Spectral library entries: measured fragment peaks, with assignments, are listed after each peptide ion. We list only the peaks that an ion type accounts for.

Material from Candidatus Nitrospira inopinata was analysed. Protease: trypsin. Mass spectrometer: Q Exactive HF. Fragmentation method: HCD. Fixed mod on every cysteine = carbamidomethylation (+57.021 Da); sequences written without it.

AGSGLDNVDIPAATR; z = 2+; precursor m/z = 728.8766
115.087 / 4 = int(AA-28); 129.066 / 4 = b2; 143.082 / 5 = int(AA); 175.119 / 31 = y1; 216.098 / 4 = b3; 230.078 / 4 = int(DN); 240.135 / 4 = int(PAA); 255.109 / 10 = b4-18;
273.120 / 7 = b4; 276.167 / 6 = y2; 341.182 / 6 = int(PAAT); 347.204 / 5 = y3; 358.209 / 18 = a5; 368.194 / 6 = b5-18; 373.172 / 6 = int(SGLD); 386.205 / 6 = b5;
483.222 / 7 = b6-18; 498.268 / 8 = y5-17; 501.231 / 5 = b6; 515.295 / 100 = y5; 598.246 / 10 = b7-17; 628.379 / 54 = y6; 697.316 / 4 = b8-17; 743.406 / 83 = y7;
842.474 / 27 = y8; 956.517 / 30 = y9; 1071.545 / 50 = y10; 1184.637 / 5 = y11
P(correct): 0.99

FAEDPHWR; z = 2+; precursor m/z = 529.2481
84.045 / 4 = Imm-E-18; 102.056 / 6 = Imm-E; 110.072 / 10 = Imm-H; 112.087 / 2 = Imm-R-17; 120.081 / 100 = Imm-F; 158.093 / 2 = y1-17; 159.092 / 2 = Imm-W; 173.093 / 5 = int(AE-28);
175.119 / 22 = y1; 191.118 / 52 = a2; 201.087 / 10 = int(AE); 207.124 / 2 = int(PH-28); 219.113 / 34 = b2; 227.067 / 2 = int(ED-18); 235.120 / 6 = int(PH); 245.077 / 3 = int(ED);
298.159 / 24 = y4^2+; 316.115 / 5 = int(AED); 344.172 / 3 = y2-17; 348.156 / 3 = b3; 355.672 / 2 = y5^2+; 361.199 / 11 = y2; 411.189 / 6 = y6-18^2+; 420.193 / 3 = y6^2+;
455.713 / 7 = y7^2+; 463.184 / 3 = b4; 481.230 / 1 = y3-17; 498.258 / 6 = y3; 578.284 / 6 = y4-17; 595.311 / 99 = y4; 710.338 / 8 = y5; 821.371 / 2 = y6-18;
822.361 / 1 = y6-17; 839.381 / 15 = y6; 910.418 / 10 = y7
P(correct): 0.99